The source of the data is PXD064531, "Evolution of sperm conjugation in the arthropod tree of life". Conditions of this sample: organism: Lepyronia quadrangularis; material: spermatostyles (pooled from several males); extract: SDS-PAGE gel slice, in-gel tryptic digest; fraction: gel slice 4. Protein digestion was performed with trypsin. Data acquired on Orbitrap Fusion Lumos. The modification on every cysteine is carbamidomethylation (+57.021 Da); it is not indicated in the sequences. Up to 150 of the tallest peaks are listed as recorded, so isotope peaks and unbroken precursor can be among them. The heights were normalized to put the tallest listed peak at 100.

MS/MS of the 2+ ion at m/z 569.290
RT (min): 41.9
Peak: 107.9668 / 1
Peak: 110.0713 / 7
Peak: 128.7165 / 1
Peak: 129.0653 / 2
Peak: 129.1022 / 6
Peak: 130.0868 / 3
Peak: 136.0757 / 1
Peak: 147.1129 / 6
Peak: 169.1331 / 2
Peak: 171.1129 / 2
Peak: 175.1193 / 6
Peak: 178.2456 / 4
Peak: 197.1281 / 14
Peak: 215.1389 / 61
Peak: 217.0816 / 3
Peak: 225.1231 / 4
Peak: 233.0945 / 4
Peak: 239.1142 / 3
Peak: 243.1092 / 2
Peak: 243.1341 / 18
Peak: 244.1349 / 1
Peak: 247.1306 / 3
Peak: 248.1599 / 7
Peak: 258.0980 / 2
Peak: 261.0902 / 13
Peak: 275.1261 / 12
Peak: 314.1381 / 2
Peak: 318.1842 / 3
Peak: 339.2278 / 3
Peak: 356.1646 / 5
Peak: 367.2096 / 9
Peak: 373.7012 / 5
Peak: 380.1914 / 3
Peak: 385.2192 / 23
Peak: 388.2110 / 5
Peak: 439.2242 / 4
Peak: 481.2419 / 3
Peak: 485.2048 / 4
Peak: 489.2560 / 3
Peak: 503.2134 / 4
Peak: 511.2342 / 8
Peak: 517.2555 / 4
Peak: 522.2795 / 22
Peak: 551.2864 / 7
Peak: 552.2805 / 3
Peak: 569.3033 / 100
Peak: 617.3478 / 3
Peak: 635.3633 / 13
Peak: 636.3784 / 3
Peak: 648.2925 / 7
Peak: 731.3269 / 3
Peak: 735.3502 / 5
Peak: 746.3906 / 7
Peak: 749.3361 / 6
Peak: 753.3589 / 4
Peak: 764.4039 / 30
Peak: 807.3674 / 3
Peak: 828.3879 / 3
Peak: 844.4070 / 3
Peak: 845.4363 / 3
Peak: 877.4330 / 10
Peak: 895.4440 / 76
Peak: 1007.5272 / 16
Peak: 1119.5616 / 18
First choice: EIMELHHTK, near certain
Modifications: none
Calculated mass: 1136.5648 Da
Explained intensity: 63%
Order not shown by the fragments: E1-I2
Explained peaks: immonium H = 110.0713; y(1)-18 = 129.1022; y(1)-17 = 130.0868; y(1) = 147.1129; a(2) = 215.1389; b(2)-18 = 225.1231; int(ME-28) = 233.0945; int(HT) = 239.1142; b(2) = 243.1341; b(2) 13C = 244.1349; int(HH-28) = 247.1306; y(2) = 248.1599; int(ME) = 261.0902; int(HH) = 275.1261; y(5)^2 = 318.1842; b(3)-18 = 356.1646; y(3)-18 = 367.2096; y(6)-18^2 = 373.7012; int(ELH) = 380.1914; y(3) = 385.2192; int(LHH) = 388.2110; y(7)-18^2 = 439.2242; b(4)-18 = 485.2048; int(LHHT) = 489.2560; b(4) = 503.2134; int(MELH) = 511.2342; y(4) = 522.2795; y(5)-18 = 617.3478; y(5) = 635.3633; b(6)-18 = 735.3502; y(6)-18 = 746.3906; b(6) = 753.3589; y(6) = 764.4039; y(7)-18 = 877.4330; y(7) = 895.4440